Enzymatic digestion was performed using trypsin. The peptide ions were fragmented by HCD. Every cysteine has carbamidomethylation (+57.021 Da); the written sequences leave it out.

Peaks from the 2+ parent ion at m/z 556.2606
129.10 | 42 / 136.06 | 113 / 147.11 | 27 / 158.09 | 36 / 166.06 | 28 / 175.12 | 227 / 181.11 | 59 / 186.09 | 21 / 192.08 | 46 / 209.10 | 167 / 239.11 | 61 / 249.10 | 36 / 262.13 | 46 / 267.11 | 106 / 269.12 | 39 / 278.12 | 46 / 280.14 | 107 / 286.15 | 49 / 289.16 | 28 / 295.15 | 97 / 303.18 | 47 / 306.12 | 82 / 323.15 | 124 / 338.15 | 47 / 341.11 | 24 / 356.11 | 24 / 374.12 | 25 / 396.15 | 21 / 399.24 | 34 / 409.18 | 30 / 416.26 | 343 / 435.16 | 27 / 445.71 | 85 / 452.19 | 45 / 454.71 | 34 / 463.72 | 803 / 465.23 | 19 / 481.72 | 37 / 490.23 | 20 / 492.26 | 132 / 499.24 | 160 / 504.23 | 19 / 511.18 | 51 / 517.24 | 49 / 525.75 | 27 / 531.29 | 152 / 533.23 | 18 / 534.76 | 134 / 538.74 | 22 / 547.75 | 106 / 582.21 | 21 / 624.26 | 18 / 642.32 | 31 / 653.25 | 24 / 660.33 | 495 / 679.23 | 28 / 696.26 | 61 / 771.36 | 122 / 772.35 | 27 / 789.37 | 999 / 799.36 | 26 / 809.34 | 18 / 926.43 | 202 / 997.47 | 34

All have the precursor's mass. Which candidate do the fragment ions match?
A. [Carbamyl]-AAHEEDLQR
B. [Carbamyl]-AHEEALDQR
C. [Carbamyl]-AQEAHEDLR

It is A, [Carbamyl]-AAHEEDLQR. Per candidate, the matched b and y ions number 15 for A, 6 for B and 3 for C.

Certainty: very strong
Ion assignments: y6 789.37, y7++ 463.72, y5 660.33, y3 416.26, y1 175.12, y7 926.43, int AH 209.10, y8++ 499.24, y4 531.29, b3 323.15, y6-H2O 771.36, precursor-NH3++ 547.75, int HE 267.11, a3 295.15, int HE-CO 239.11, b6 696.26, int AH-CO 181.11, int HEED 511.18, y2-NH3 286.15, y2 303.18, int AHE 338.15, b4 452.19, a2 158.09, int HE-H2O 249.10, y8 997.47, y3-NH3 399.24, y7-H2O++ 454.71, y5-H2O 642.32, y6-NH3 772.35, int EED 374.12, int EED-H2O 356.11, b2 186.09, int HEE 396.15, y8-H2O++ 490.23, b7 809.34